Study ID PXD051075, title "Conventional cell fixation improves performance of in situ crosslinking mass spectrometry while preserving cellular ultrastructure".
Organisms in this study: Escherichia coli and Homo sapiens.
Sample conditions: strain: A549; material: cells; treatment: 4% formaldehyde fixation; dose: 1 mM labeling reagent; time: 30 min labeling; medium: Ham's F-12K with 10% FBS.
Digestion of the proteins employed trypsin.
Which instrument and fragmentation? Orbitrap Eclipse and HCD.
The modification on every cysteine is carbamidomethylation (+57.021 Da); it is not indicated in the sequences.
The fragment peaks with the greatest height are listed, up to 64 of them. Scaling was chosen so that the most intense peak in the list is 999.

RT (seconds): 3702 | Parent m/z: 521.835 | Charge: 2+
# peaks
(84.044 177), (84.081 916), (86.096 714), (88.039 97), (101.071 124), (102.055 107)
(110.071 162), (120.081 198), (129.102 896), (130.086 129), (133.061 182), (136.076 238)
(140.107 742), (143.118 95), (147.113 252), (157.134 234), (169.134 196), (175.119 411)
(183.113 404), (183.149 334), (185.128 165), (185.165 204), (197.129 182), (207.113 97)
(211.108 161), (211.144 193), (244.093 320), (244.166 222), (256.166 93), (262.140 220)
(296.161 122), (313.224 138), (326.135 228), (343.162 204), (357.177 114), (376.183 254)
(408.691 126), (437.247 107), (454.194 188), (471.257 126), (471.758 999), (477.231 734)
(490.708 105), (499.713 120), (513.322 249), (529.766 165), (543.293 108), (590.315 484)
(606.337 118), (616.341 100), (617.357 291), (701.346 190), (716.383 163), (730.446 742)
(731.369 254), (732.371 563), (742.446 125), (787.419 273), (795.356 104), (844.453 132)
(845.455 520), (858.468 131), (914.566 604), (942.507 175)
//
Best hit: KLAIESLLR
Reliability: strong
Molecular formula: C47H87N13O13
Explained intensity: 25%
Observed mass: 1041.655 Da
Stretches of unproven order: L2-A3, E5-L8
Interpreted peaks:
84.044: E-H2O immonium
84.081: K-NH3 immonium
86.096: L/I immonium
102.055: E immonium
175.119: y(1)
313.224: b(3)
513.322: precursor-NH3++
617.357: y(5)
730.446: y(6)
914.566: y(8)